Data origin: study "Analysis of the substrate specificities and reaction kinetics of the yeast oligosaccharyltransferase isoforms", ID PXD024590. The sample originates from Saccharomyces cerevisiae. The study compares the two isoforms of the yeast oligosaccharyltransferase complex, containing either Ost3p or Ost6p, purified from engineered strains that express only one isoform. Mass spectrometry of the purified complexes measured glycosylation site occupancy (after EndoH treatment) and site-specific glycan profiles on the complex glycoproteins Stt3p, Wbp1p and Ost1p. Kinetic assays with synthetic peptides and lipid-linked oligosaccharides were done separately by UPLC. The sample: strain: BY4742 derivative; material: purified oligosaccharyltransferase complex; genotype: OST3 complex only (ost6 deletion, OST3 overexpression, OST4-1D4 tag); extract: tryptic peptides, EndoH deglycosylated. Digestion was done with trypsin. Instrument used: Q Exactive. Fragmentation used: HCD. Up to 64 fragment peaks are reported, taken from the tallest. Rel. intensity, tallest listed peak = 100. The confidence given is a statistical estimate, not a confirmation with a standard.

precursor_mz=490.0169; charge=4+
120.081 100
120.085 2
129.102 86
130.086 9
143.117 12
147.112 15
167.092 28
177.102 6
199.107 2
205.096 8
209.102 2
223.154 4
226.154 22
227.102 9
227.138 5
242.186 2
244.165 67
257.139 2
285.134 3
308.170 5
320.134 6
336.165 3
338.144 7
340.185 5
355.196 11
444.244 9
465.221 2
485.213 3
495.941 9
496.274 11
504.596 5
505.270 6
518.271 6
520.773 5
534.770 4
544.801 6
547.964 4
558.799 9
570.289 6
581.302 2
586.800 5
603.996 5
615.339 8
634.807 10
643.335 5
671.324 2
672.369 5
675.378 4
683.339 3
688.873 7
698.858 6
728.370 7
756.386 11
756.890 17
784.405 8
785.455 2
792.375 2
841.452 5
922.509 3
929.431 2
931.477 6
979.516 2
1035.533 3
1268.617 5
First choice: FGIKPEIHH(+57.02)IFHAEPK [probable]
Formula: C93H137N25O22 | Precursor error: +0.8 ppm | Intensity explained: 79% | Bond coverage: 12 of 15 | From protein: Dolichyl-diphosphooligosaccharide--protein glycosyltransferase subunit SWP1 (SWP1, Q02795) | Protein's organism: Saccharomyces cerevisiae | Neutral mass: 1956.038 Da | Order not fixed by the main ion series: I3-K4, P5-E6, A13-E14
Peak assignments: 147.112 -> y1; 244.165 -> y2; 444.244 -> y4; 581.302 -> y5; 728.370 -> y6; 841.452 -> y7; 1035.533 -> y8; 518.271 -> y8 2+; 586.800 -> y9 2+; 643.335 -> y10 2+; 756.386 -> y12 2+; 504.596 -> y12 3+; 603.996 -> y15 3+; 205.096 -> b2; 672.369 -> b6; 785.455 -> b7; 922.509 -> b8; 558.799 -> b9 2+; 615.339 -> b10 2+; 688.873 -> b11 2+; 505.270 -> b12 3+; 129.102 -> y1-H2O; 130.086 -> y1-NH3; 226.154 -> y2-H2O; 227.138 -> y2-NH3; 355.196 -> y3-H2O; 698.858 -> y11-H2O 2+; 784.405 -> b13-NH3 2+; 177.102 -> a2; 199.107 -> int. PE-CO; 209.102 -> int. HA; 227.102 -> int. PE; 242.186 -> int. IK; 257.139 -> int. FH-CO; 285.134 -> int. FH; 308.170 -> int. H(+57.02)I; 320.134 -> int. HAE-H2O; 338.144 -> int. HAE; 340.185 -> int. PEI; 485.213 -> int. FHAE; 671.324 -> int. PEIHH(+57.02); 120.081 -> immonium F; 756.890 -> y12 2+ M+1